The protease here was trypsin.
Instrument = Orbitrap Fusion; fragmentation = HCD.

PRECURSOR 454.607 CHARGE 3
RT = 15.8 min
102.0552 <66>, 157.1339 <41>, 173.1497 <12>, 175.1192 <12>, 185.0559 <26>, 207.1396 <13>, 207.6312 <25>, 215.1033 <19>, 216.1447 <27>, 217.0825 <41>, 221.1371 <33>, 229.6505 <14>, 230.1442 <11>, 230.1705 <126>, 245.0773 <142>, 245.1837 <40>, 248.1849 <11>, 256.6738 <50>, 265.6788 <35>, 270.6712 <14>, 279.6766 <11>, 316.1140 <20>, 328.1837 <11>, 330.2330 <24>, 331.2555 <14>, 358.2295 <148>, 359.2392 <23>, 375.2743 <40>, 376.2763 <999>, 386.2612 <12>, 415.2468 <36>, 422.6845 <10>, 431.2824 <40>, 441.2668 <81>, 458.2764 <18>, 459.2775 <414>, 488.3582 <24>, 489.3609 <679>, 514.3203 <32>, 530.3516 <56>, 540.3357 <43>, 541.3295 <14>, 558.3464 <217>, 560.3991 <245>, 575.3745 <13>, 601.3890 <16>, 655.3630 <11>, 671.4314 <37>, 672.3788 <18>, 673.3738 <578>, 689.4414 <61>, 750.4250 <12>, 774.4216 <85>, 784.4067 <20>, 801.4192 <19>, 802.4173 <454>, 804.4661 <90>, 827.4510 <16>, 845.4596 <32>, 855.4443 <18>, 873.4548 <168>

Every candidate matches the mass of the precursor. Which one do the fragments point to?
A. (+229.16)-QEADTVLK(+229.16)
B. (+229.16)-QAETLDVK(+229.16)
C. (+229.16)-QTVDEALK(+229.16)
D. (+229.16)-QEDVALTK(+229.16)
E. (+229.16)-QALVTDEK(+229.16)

Chosen: C ((+229.16)-QTVDEALK(+229.16)). b and y ions matched in the spectrum: 5 for A, 2 for B, 12 for C, 2 for D and 2 for E.

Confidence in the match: very high, 99%
Fragment annotation:
| m/z | ion |
|---|---|
| 376.2763 | y1 |
| 489.3609 | y2 |
| 245.1837 | y2^2 |
| 560.3991 | y3 |
| 689.4414 | y4 |
| 804.4661 | y5 |
| 358.2295 | b1 |
| 459.2775 | b2 |
| 558.3464 | b3 |
| 673.3738 | b4 |
| 802.4173 | b5 |
| 873.4548 | b6 |
| 671.4314 | y4-H2O |
| 441.2668 | b2-H2O |
| 540.3357 | b3-H2O |
| 655.3630 | b4-H2O |
| 784.4067 | b5-H2O |
| 855.4443 | b6-H2O |
| 330.2330 | a1 |
| 431.2824 | a2 |
| 530.3516 | a3 |
| 774.4216 | a5 |
| 845.4596 | a6 |
| 215.1033 | VD internal |
| 217.0825 | DE-CO internal |
| 245.0773 | DE internal |
| 316.1140 | DEA internal |
| 102.0552 | imm E |
| 230.1705 | cleaved tag |